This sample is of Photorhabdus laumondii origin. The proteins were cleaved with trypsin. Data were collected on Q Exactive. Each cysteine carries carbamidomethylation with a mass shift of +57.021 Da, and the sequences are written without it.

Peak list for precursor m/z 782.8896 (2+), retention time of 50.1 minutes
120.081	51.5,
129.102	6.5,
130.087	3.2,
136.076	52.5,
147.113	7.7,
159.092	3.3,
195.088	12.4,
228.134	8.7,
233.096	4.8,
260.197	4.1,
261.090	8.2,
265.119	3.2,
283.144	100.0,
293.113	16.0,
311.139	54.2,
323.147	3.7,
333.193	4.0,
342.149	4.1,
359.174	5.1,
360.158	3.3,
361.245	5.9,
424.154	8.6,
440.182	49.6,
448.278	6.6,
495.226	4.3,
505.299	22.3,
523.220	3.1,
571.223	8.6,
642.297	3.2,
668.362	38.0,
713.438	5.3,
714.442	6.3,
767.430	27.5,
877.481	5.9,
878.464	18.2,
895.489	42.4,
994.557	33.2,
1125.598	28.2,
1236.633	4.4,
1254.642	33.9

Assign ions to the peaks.
147.113 → y1+ +K
260.197 → y2+ +L
361.245 → y3+ +T
448.278 → y4+ +S
505.299 → y5+ +G
668.362 → y6+ +Y
767.430 → y7+ +V
895.489 → y8+ +Q
994.557 → y9+ +V
1125.598 → y10+ +M
1254.642 → y11+ +E
311.139 → b2+ +FY
440.182 → b3+ +E
571.223 → b4+ +M
129.102 → y1-H2O+
130.087 → y1-NH3+
877.481 → y8-H2O+
878.464 → y8-NH3+
1236.633 → y11-H2O+
283.144 → a2+
228.134 → internal VQ
233.096 → internal EM-CO
261.090 → internal EM
265.119 → internal YE-CO
293.113 → internal YE
342.149 → internal EMV-H2O
359.174 → internal MVQ
360.158 → internal EMV
424.154 → internal YEM
523.220 → internal YEMV
120.081 → F immonium
136.076 → Y immonium

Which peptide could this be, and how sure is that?
1. FYEMVQVYGSTLK 0.99